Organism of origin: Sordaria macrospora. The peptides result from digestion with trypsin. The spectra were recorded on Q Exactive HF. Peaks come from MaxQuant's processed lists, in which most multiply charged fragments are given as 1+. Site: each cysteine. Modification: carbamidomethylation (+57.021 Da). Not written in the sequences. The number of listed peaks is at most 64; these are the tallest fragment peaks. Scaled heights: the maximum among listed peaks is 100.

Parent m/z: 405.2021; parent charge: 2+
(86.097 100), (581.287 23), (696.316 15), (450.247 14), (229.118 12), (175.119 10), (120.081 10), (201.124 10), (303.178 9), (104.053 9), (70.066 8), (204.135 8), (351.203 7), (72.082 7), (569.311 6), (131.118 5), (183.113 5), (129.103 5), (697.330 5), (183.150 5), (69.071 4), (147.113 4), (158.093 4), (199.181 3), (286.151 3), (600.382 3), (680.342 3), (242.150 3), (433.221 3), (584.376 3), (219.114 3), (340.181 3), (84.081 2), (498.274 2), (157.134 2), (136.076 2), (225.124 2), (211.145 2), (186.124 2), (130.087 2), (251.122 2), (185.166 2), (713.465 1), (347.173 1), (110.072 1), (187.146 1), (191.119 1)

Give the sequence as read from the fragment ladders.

Precursor (2+) at m/z 405.2021: neutral mass 808.390 Da.

y series, reading in from the C-terminus, initial value water plus a proton (19.018):
y1 175.119: +156.101 = R
y 303.178: +128.059 = perhaps Q, or A + G (order unknown)
y 450.247: +147.069 = F
y 581.287: +131.040 = M
y 696.316: +115.029 = D
The whole peptide (MH+) lies 113.08 above the last y ion, matching L/I

Together the steps give LDMF[gap 128.059]R, with each open stretch written as its mass. Any L could be I.

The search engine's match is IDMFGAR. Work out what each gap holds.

GA accounts for the 128.059 gap (calc. 128.059).
Its calculated mass is 808.390 Da, and the precursor gives 808.390.

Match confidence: 99%
Peak identities:
y(1) 175.119
y(3) 303.178
y(4) 450.247
y(5) 581.287
y(6) 696.316
b(2) 229.118
y(1)-NH3 158.093
y(3)-NH3 286.151
y(4)-NH3 433.221
a(2) 201.124
immonium L/I 86.097
immonium M 104.053
immonium F 120.081